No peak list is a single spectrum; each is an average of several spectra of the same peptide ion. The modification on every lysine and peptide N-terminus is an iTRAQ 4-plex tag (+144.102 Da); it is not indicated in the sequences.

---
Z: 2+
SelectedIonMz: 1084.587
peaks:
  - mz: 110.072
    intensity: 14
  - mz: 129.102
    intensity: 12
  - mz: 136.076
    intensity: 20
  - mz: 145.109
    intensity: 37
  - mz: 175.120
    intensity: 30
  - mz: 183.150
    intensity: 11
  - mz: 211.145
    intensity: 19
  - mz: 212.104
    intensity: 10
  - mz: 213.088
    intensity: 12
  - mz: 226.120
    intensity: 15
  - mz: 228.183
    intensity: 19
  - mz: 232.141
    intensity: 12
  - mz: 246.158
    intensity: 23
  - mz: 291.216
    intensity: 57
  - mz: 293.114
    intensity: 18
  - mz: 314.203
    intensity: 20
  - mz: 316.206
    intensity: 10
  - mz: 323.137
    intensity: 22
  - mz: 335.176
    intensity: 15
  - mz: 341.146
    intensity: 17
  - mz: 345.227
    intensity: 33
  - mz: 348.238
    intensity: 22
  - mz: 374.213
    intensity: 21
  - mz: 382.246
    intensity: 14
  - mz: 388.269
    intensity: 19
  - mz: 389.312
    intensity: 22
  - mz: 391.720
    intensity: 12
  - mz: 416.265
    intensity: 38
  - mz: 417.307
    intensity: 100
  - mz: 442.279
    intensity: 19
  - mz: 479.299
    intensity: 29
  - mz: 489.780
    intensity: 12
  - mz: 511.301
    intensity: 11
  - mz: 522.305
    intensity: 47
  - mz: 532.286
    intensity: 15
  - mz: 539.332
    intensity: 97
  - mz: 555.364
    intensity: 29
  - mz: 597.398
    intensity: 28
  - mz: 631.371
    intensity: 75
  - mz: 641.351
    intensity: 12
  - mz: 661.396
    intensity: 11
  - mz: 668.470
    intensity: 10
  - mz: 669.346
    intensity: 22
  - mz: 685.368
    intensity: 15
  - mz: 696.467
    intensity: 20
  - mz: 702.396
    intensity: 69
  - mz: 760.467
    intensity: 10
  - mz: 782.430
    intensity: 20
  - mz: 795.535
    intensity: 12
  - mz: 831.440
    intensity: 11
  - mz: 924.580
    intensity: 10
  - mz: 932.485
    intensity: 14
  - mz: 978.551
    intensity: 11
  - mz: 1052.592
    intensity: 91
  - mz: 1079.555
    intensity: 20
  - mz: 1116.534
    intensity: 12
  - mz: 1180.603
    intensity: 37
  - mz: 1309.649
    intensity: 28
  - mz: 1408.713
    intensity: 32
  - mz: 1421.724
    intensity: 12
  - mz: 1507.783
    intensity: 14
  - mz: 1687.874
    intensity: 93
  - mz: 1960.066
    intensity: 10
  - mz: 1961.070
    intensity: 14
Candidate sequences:
1) KPM[Oxidation]VVETFTEYPPLGR (confidence 0.99)
Mods: oxidation on M3
Bonds covered: 14 of 15
Residues the ladder does not order: P2-M3
Peaks accounted for: 175.120 [y(1)]; 232.141 [y(2)]; 345.227 [y(3)]; 442.279 [y(4)]; 539.332 [y(5)]; 702.396 [y(6)]; 831.440 [y(7)]; 932.485 [y(8)]; 1079.555 [y(9)]; 1180.603 [y(10)]; 1309.649 [y(11)]; 1408.713 [y(12)]; 1507.783 [y(13)]; 417.307 [b(1)]; 661.396 [b(3)]; 760.467 [b(4)]; 522.305 [y(5)-NH3]; 685.368 [y(6)-NH3]; 1687.874 [y(15)-CH4SO]; 597.398 [b(3)-CH4SO]; 696.467 [b(4)-CH4SO]; 795.535 [b(5)-CH4SO]; 924.580 [b(6)-CH4SO]; 389.312 [a(1)]; 1052.592 [prec-CH4SO++]; 136.076 [imm(Y)]; 145.109 [whole tag]

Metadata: Sample organism: Plasmodium falciparum. Fragmentation mode: HCD.